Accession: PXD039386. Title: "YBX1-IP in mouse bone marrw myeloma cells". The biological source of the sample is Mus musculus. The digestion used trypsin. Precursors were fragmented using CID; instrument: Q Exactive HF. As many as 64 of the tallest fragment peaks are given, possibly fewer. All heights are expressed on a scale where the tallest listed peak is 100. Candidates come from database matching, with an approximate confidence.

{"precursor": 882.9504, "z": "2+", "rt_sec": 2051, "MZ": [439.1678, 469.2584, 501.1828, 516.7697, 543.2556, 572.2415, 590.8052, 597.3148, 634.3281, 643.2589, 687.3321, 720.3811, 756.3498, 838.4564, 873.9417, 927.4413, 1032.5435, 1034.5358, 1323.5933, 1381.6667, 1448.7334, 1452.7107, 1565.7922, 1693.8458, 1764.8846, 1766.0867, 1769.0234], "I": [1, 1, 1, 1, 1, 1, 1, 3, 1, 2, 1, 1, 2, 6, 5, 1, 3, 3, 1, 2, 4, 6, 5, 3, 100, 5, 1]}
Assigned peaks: 469.2584 (y3 +FFR) | 597.3148 (y4 +Q) | 838.4564 (y6 +LQ) | 1032.5435 (y7 +H(+57.02)) | 516.7697 (y7 2+) | 1381.6667 (y10 +DSF) | 1452.7107 (y11 +A) | 1565.7922 (y12 +L) | 1693.8458 (y13 +Q) | 927.4413 (b8) | 873.9417 (precursor-H2O 2+) | 1764.8846 (precursor)
Sequence: AQLADSFH(+57.02)LQQFFR
Certainty: highly likely, 90%
Elemental formula: C81H117N23O22; Intensity explained: 83%; Measured neutral mass: 1763.886 Da